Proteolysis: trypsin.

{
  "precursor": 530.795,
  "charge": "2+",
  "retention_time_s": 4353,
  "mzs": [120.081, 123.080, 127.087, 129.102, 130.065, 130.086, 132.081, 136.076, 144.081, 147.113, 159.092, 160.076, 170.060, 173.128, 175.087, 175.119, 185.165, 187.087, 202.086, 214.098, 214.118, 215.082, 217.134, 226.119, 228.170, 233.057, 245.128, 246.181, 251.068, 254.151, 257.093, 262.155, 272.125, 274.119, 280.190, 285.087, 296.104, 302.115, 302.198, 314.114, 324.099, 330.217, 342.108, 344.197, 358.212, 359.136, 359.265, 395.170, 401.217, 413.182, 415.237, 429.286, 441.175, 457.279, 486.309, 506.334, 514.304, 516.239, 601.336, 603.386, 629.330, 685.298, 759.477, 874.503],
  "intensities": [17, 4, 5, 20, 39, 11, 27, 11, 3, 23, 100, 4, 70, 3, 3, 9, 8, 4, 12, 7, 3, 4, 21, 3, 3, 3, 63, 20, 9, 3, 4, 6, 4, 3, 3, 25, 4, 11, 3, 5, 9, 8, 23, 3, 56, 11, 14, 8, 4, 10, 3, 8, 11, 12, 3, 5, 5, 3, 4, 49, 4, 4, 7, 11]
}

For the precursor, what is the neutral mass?
Neutral mass = 2 × (m/z − 1.00728) = 1059.575 Da.

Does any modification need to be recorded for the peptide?
No modification to report.

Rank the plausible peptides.
WDGVPFIVK
Probability: 0.99

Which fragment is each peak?
F immonium 120.081; y1-H2O 129.102; y1-NH3 130.086; y1 147.113; W immonium 159.092; y2-H2O 228.170; y2 246.181; internal GVP 254.151; internal DGV 272.125; a2 274.119; b2 302.115; y5++ 302.198; internal VPF 344.197; internal PFI 358.212; b3 359.136; y3 359.265; internal GVPF 401.217; internal VPFI 457.279; y4 506.334; y5 603.386; y7 759.477; y8 874.503

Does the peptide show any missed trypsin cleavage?
No missed sites.

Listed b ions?
b2 and b3.